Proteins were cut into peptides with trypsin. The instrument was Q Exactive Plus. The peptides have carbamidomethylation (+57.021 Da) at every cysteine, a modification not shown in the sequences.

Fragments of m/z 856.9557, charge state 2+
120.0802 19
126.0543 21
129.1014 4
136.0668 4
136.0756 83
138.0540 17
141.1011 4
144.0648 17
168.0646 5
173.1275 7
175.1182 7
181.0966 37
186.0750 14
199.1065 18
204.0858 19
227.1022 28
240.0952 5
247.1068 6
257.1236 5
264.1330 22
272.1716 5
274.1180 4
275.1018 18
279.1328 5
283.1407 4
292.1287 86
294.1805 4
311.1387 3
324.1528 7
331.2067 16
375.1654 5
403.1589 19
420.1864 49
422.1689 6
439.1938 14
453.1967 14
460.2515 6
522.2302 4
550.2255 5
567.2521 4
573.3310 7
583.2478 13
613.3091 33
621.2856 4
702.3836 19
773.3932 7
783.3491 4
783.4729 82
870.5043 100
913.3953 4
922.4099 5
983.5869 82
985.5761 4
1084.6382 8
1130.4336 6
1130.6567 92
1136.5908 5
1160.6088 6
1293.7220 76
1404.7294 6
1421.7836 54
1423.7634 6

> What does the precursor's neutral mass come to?
1711.897 Da, from (m/z − 1.00728) × 2.

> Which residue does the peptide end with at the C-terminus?
That is arginine (R).

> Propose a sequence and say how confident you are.
YQQYFLSPILEGVR
ID confidence: confident, 99%
Competing matches: n/a

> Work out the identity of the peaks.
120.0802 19 imm F
126.0543 21 ?
129.1014 4 ?
136.0668 4 ?
136.0756 83 imm Y
138.0540 17 ?
141.1011 4 ?
144.0648 17 ?
168.0646 5 ?
173.1275 7 ?
175.1182 7 y_1
181.0966 37 ?
186.0750 14 ?
199.1065 18 ?
204.0858 19 ?
227.1022 28 ?
240.0952 5 ?
247.1068 6 ?
257.1236 5 internal-QQ
264.1330 22 a_2
272.1716 5 ?
274.1180 4 b_2-18
275.1018 18 b_2-17
279.1328 5 ?
283.1407 4 ?
292.1287 86 b_2
294.1805 4 ?
311.1387 3 internal-YF
324.1528 7 ?
331.2067 16 y_3
375.1654 5 ?
403.1589 19 b_3-17
420.1864 49 b_3
422.1689 6 ?
439.1938 14 internal-QYF
453.1967 14 ?
460.2515 6 y_4
522.2302 4 ?
550.2255 5 ?
567.2521 4 internal-QQYF
573.3310 7 y_5
583.2478 13 b_4
613.3091 33 ?
621.2856 4 ?
702.3836 19 y_12-18^2
773.3932 7 ?
783.3491 4 ?
783.4729 82 y_7
870.5043 100 y_8
913.3953 4 b_7-17
922.4099 5 ?
983.5869 82 y_9
985.5761 4 ?
1084.6382 8 ?
1130.4336 6 ?
1130.6567 92 y_10
1136.5908 5 ?
1160.6088 6 ?
1293.7220 76 y_11
1404.7294 6 y_12-17
1421.7836 54 y_12
1423.7634 6 ?

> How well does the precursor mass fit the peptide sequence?
The theoretical value, m/z 856.9540, yields a relative error of +2.0 ppm.

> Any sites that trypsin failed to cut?
None present.

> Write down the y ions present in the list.
y1, y3, y4, y5, y7, y8, y9, y10, y11 and y12.